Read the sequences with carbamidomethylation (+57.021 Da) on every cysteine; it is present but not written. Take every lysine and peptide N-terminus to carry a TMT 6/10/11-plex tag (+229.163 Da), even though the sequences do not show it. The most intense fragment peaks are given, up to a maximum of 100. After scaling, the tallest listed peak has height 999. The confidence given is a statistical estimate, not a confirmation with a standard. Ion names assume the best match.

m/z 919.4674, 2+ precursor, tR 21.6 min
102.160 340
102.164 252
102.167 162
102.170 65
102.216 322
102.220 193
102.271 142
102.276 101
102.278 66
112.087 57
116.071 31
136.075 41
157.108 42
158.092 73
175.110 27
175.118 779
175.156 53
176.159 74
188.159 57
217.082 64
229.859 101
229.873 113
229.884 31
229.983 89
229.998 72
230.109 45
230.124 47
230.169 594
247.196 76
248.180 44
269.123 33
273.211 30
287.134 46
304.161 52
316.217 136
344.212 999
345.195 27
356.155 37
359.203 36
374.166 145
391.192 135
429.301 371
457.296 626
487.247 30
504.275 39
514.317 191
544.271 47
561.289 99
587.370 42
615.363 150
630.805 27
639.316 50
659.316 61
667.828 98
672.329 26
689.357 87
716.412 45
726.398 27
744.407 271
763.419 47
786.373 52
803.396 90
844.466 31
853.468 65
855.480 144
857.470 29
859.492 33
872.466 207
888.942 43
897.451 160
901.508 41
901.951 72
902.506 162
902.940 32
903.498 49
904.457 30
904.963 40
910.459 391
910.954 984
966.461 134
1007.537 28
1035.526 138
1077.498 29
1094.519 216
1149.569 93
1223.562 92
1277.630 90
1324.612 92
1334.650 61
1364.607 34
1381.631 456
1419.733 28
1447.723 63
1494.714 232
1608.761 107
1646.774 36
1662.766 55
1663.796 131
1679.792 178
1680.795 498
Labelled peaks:
112.087 → immonium R-NH3
136.075 → immonium Y
157.108 → y1-H2O+
158.092 → y1-NH3+
175.118 → y1+
217.082 → SE internal
230.169 → tag ion
287.134 → y2-NH3+
304.161 → y2+
316.217 → a1+
344.212 → b1+
374.166 → y3-NH3+
391.192 → y3+
429.301 → a2+
457.296 → b2+
487.247 → y4-NH3+
504.275 → y4+
514.317 → b3+
544.271 → y5-NH3+
587.370 → a4+
615.363 → b4+
672.329 → y6-NH3+
689.357 → y6+
716.412 → a5+
726.398 → b5-H2O+
744.407 → b5+
786.373 → y7-NH3+
803.396 → y7+
844.466 → a6+
872.466 → b6+
910.459 → parent-H2O++
910.954 → parent-NH3++
966.461 → y8+
1007.537 → a7+
1035.526 → b7+
1077.498 → y9-NH3+
1094.519 → y9+
1149.569 → b8+
1223.562 → y10+
1277.630 → b9+
1324.612 → y11+
1334.650 → b10+
1364.607 → y12-NH3+
1381.631 → y12+
1419.733 → a11+
1447.723 → b11+
1494.714 → y13+
1646.774 → b13-NH3+
1663.796 → b13+
Possible identities:
#1 NIGTEQYNQGLSER (0.99)
Modifications: only the fixed ones
Chemical formula: C74[13C]4H125N22[15N]O28
Protein match: OmpA-like domain-containing protein (DQK91_12675, A0A6P1ZG84)
Location: 276-289
Taxon: Oceanidesulfovibrio marinus
Cleavage: one end was not made by the enzyme

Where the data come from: Organism(s): Oceanidesulfovibrio marinus. Sample details: run type: fraction series; strain: CS1; material: cells. Digestion of the proteins employed trypsin. Instrument: Q Exactive Plus (fragmentation by HCD).